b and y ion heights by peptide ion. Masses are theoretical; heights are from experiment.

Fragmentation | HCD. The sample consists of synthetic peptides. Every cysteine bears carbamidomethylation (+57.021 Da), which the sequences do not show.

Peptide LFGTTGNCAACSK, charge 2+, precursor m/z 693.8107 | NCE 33
147.1128 : 12 [y1]
234.1448 : 27 [y2]
261.1598 : 51 [b2]
318.1812 : 23 [b3]
394.1755 : 51 [y3]
405.6653 : 2 [y7++]
419.2289 : 4 [b4]
434.1760 : 2 [y8++]
465.2126 : 45 [y4]
484.6999 : 11 [y9++]
535.2237 : 4 [y10++]
536.2497 : 29 [y5]
563.7344 : 1 [y11++]
637.2686 : 7 [y12++]
696.2803 : 35 [y6]
810.3233 : 21 [y7]
867.3447 : 76 [y8]
968.3925 : 63 [y9]
1069.4401 : 18 [y10]
1126.4615 : 100 [y11]
1273.5300 : 10 [y12]

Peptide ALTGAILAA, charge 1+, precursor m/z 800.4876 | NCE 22
274.1761 : 1 [y3]
343.1976 : 5 [b4]
387.2602 : 6 [y4]
414.2347 : 37 [b5]
515.3188 : 2 [y6]
527.3188 : 100 [b6]
616.3665 : 6 [y7]
640.4028 : 81 [b7]
711.4399 : 87 [b8]

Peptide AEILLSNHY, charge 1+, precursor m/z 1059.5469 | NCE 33
201.0870 : 34 [b2]
314.1711 : 100 [b3]
319.1401 : 92 [y2]
427.2551 : 62 [b4]
433.1830 : 45 [y3]
520.2150 : 64 [y4]
540.3392 : 11 [b5]
633.2991 : 43 [y5]
746.3832 : 17 [y6]
859.4672 : 8 [y7]
878.4730 : 23 [b8]

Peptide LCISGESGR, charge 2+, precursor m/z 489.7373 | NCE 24
274.1220 : 75 [b2]
319.1725 : 4 [y3]
353.1799 : 1 [y7++]
387.2061 : 11 [b3]
433.1953 : 18 [y8++]
448.2150 : 2 [y4]
474.2381 : 3 [b4]
505.2365 : 17 [y5]
592.2686 : 72 [y6]
705.3526 : 100 [y7]
865.3832 : 11 [y8]

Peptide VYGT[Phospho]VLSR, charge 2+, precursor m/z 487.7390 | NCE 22
175.1190 : 2 [y1]
262.1510 : 11 [y2]
263.1390 : 52 [b2]
320.1605 : 8 [b3]
375.2350 : 27 [y3]
438.2048 : 57 [y7++]
474.3035 : 13 [y4]
501.1745 : 2 [b4]
600.2429 : 3 [b5]
655.3174 : 4 [y5]
712.3389 : 100 [y6]
713.3270 : 24 [b6]
875.4023 : 33 [y7]

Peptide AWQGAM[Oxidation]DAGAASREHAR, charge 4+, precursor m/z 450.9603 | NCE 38
175.1190 : 31 [y1]
246.1561 : 8 [y2]
258.1237 : 21 [b2]
378.1990 : 6 [y6++]
383.2150 : 13 [y3]
386.1823 : 6 [b3]
413.7176 : 18 [y7++]
443.2037 : 9 [b4]
449.2361 : 13 [y8++]
477.7468 : 100 [y9++]
512.2576 : 10 [y4]
513.2654 : 53 [y10++]
514.2408 : 9 [b5]
570.7789 : 37 [y11++]
644.2966 : 4 [y12++]
776.3032 : 1 [b7]

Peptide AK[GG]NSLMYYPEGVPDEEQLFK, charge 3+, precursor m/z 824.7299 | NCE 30
147.1128 : 4 [y1]
294.1812 : 5 [y2]
314.1823 : 2 [b2]
407.2653 : 3 [y3]
428.2252 : 3 [b3]
461.7262 : 1 [b7++]
503.2480 : 41 [y8++]
515.2573 : 2 [b4]
535.3239 : 4 [y4]
543.2579 : 1 [b8++]
628.3413 : 6 [b5]
664.3665 : 4 [y5]
694.3406 : 18 [y12++]
759.3818 : 16 [b6]
775.8723 : 3 [y13++]
793.4091 : 9 [y6]
840.3903 : 1 [b14++]
908.4360 : 10 [y7]
922.4451 : 23 [b7]
1005.4888 : 100 [y8]
1085.5084 : 23 [b8]
1104.5571 : 2 [y9]
1161.5786 : 11 [y10]
1290.6212 : 4 [y11]
1368.6252 : 4 [b11]
1387.6740 : 17 [y12]
1467.6937 : 3 [b12]

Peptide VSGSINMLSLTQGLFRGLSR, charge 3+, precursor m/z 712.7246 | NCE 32
175.1190 : 5 [y1]
187.1077 : 19 [b2]
262.1510 : 1 [y2]
331.1612 : 10 [b4]
432.2565 : 3 [y4]
444.2453 : 2 [b5]
453.2694 : 2 [y8++]
517.2987 : 3 [y9++]
558.2882 : 2 [b6]
567.8226 : 9 [y10++]
624.3646 : 12 [y11++]
667.8806 : 54 [y12++]
689.3287 : 2 [b7]
724.4226 : 63 [y13++]
789.9429 : 40 [y14++]
846.9644 : 100 [y15++]
852.9587 : 5 [b16++]
903.5063 : 26 [y16++]
947.0224 : 13 [y17++]
975.5331 : 53 [y18++]
1019.0491 : 49 [y19++]

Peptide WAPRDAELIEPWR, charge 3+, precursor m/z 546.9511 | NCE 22
175.1190 : 5 [y1]
229.6292 : 6 [y3++]
258.1237 : 19 [b2]
294.1505 : 2 [y4++]
350.6925 : 7 [y5++]
407.2345 : 3 [y6++]
413.6957 : 7 [b7++]
458.2510 : 45 [y3]
470.2378 : 21 [b8++]
526.7798 : 11 [b9++]
587.2936 : 44 [y4]
591.3011 : 11 [b10++]
691.3647 : 100 [y11++]
697.3416 : 1 [b6]
700.3777 : 24 [y5]
726.8834 : 16 [y12++]
813.4617 : 5 [y6]
826.3842 : 13 [b7]
939.4683 : 26 [b8]
1052.5524 : 5 [b9]
1181.5950 : 2 [b10]

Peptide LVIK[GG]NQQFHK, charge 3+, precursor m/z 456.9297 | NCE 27
147.1128 : 6 [y1]
213.1598 : 21 [b2]
284.1717 : 7 [y2]
401.2037 : 2 [y6++]
431.2401 : 6 [y3]
522.2727 : 29 [y7++]
559.2987 : 5 [y4]
578.8147 : 100 [y8++]
628.3489 : 32 [y9++]
687.3573 : 4 [y5]
801.4002 : 25 [y6]
1043.5381 : 7 [y7]

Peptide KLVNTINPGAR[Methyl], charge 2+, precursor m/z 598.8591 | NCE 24
189.1346 : 12 [y1]
242.1863 : 21 [b2]
341.2547 : 27 [b3]
414.2459 : 33 [y4]
455.2976 : 6 [b4]
478.2696 : 8 [y9++]
528.2889 : 41 [y5]
534.8116 : 8 [y10++]
556.3453 : 11 [b5]
641.3729 : 40 [y6]
669.4294 : 17 [b6]
742.4206 : 35 [y7]
783.4723 : 17 [b7]
856.4636 : 81 [y8]
955.5320 : 100 [y9]
1008.5837 : 7 [b10]
1068.6160 : 46 [y10]

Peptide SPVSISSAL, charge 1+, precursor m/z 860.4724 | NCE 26
185.0921 : 10 [b2]
203.1390 : 5 [y2]
284.1605 : 56 [b3]
290.1711 : 7 [y3]
371.1925 : 95 [b4]
377.2031 : 20 [y4]
484.2766 : 100 [b5]
490.2871 : 22 [y5]
571.3086 : 100 [b6]
577.3192 : 34 [y6]
658.3406 : 37 [b7]
729.3777 : 85 [b8]
773.4404 : 7 [y8]

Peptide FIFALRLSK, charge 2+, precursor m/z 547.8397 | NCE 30
147.1128 : 4 [y1]
234.1448 : 2 [y2]
261.1598 : 26 [b2]
347.2289 : 1 [y3]
408.2282 : 4 [b3]
417.7634 : 26 [y7++]
474.3055 : 8 [y8++]
479.2653 : 2 [b4]
503.3300 : 3 [y4]
616.4141 : 10 [y5]
687.4512 : 23 [y6]
748.4504 : 2 [b6]
834.5196 : 100 [y7]
861.5345 : 2 [b7]
947.6036 : 4 [y8]
948.5665 : 5 [b8]

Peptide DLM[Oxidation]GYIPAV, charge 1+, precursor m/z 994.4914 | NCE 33
189.1234 : 5 [y2]
229.1183 : 9 [b2]
286.1761 : 51 [y3]
376.1537 : 43 [b3]
399.2602 : 18 [y4]
433.1751 : 100 [b4]
596.2385 : 65 [b5]
709.3225 : 6 [b6]